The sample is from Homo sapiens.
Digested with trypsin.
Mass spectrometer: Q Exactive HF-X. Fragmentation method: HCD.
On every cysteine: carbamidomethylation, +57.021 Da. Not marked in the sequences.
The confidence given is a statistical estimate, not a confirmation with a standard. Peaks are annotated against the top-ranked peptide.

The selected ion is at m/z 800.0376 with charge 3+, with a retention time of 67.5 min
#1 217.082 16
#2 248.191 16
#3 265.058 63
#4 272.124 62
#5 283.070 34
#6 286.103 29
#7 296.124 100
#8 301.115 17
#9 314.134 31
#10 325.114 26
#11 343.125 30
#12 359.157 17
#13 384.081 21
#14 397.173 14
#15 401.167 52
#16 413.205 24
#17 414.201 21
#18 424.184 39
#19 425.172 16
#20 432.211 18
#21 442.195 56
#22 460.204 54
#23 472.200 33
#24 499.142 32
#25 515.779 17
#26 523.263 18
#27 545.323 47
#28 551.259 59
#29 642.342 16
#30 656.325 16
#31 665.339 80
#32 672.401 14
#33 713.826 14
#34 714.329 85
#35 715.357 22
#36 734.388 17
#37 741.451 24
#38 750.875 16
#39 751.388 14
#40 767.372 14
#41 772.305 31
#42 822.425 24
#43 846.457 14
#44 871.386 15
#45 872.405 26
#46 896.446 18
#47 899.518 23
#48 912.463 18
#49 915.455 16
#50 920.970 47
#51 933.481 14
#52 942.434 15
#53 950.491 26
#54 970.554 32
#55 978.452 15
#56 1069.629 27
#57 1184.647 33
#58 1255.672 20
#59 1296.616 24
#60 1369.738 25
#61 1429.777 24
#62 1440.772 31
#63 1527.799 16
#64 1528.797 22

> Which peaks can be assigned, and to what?
y2 283.07; y4 499.14; b3 272.12; b4 359.16; b5 460.20; b7 656.33; b9 872.41; b16 1528.80; b17 2+ 822.43; b20 2+ 950.49; y2-H2O 265.06; y3-H3PO4 314.13; y4-H3PO4 401.17; y5-H3PO4 472.20; y8-H3PO4 772.31; y9-H3PO4 871.39; y14-H3PO4 1296.62; y19-H3PO4 2+ 920.97; b5-H2O 442.20; a5 432.21; precursor-H3PO4 3+ 767.37; int. DAN 301.12; int. SES[+79.9663] 384.08; int. PVSE 413.21; int. PVSEK[+4.0251] 545.32

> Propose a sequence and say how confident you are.
VGDSTPVSEK[+4.0251]PVSAAVDANASES[+79.9663]P [strong]

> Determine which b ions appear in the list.
b3, b4, b5, b7, b9, b16, b17 and b20.